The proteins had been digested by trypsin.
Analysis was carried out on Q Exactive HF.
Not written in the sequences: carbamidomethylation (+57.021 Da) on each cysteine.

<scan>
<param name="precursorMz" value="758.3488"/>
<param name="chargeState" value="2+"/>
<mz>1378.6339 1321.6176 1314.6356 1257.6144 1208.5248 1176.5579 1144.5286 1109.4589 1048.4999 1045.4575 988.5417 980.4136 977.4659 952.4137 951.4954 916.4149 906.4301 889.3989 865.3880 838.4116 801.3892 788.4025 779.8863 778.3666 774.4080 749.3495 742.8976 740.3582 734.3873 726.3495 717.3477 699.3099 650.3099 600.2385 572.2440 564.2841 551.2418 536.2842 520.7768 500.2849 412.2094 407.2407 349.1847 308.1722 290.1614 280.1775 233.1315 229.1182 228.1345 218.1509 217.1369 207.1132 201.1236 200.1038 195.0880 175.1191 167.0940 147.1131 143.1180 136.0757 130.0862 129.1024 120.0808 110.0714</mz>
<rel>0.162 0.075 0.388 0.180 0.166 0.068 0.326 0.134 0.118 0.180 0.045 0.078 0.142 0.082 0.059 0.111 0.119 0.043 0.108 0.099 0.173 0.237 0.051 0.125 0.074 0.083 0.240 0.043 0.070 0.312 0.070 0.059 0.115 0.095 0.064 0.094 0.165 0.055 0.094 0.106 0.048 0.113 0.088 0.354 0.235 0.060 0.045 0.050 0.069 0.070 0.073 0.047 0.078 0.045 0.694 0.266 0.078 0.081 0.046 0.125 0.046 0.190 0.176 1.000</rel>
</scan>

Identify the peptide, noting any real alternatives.
HGIVEDWDLM(ox)ER [99%]

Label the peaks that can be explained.
| m/z | ion |
|---|---|
| 175.12 | y1 |
| 564.28 | y4 |
| 865.39 | y6 |
| 980.41 | y7 |
| 1109.46 | y8 |
| 1208.52 | y9 |
| 1321.62 | y10 |
| 1378.63 | y11 |
| 195.09 | b2 |
| 308.17 | b3 |
| 407.24 | b4 |
| 536.28 | b5 |
| 952.41 | b8 |
| 500.28 | y4-CH4SO |
| 801.39 | y6-CH4SO |
| 916.41 | y7-CH4SO |
| 1045.46 | y8-CH4SO |
| 1144.53 | y9-CH4SO |
| 1257.61 | y10-CH4SO |
| 1314.64 | y11-CH4SO |
| 290.16 | b3-H2O |
| 167.09 | a2 |
| 280.18 | a3 |
| 726.35 | prec-CH4SO²⁺ |
| 749.35 | prec-H2O²⁺ |
| 201.12 | int VE-CO |
| 229.12 | int VE |
| 110.07 | imm. H |